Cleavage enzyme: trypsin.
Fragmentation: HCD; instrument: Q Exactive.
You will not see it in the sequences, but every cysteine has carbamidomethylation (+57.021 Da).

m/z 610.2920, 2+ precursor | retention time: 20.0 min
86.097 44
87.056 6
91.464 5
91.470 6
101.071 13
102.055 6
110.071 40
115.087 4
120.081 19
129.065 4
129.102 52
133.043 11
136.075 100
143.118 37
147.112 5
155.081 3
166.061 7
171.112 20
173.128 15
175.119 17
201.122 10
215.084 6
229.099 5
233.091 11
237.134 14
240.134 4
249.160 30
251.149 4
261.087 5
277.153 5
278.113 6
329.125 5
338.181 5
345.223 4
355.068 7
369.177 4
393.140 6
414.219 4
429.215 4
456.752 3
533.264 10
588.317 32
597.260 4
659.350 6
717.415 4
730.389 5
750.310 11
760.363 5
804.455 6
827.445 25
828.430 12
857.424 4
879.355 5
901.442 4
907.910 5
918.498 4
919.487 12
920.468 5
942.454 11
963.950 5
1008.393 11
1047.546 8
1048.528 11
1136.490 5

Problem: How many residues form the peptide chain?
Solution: Peptide length = 11 residues.

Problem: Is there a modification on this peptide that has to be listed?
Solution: Modifications to report: none.

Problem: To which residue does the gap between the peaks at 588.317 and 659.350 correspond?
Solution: The difference is 71.033, which corresponds to alanine (A), residue mass 71.037.

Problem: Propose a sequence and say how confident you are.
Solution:
1) YNDPAAPCALK, probability 0.99

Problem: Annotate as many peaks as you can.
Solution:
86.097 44 imm. L/I
87.056 6 imm. N
91.464 5 unassigned
91.470 6 unassigned
101.071 13 unassigned
102.055 6 unassigned
110.071 40 unassigned
115.087 4 unassigned
120.081 19 unassigned
129.065 4 unassigned
129.102 52 y1-18
133.043 11 imm. C(cam)
136.075 100 imm. Y
143.118 37 unassigned
147.112 5 y1
155.081 3 unassigned
166.061 7 unassigned
171.112 20 unassigned
173.128 15 unassigned
175.119 17 unassigned
201.122 10 unassigned
215.084 6 unassigned
229.099 5 unassigned
233.091 11 unassigned
237.134 14 unassigned
240.134 4 int PAA
249.160 30 unassigned
251.149 4 unassigned
261.087 5 b2-17
277.153 5 unassigned
278.113 6 b2
329.125 5 int APC
338.181 5 unassigned
345.223 4 unassigned
355.068 7 unassigned
369.177 4 unassigned
393.140 6 b3
414.219 4 y8(2+)
429.215 4 unassigned
456.752 3 unassigned
533.264 10 unassigned
588.317 32 y5
597.260 4 unassigned
659.350 6 y6
717.415 4 unassigned
730.389 5 y7
750.310 11 unassigned
760.363 5 unassigned
804.455 6 unassigned
827.445 25 y8
828.430 12 unassigned
857.424 4 unassigned
879.355 5 unassigned
901.442 4 unassigned
907.910 5 unassigned
918.498 4 unassigned
919.487 12 unassigned
920.468 5 unassigned
942.454 11 y9
963.950 5 unassigned
1008.393 11 unassigned
1047.546 8 unassigned
1048.528 11 unassigned
1136.490 5 unassigned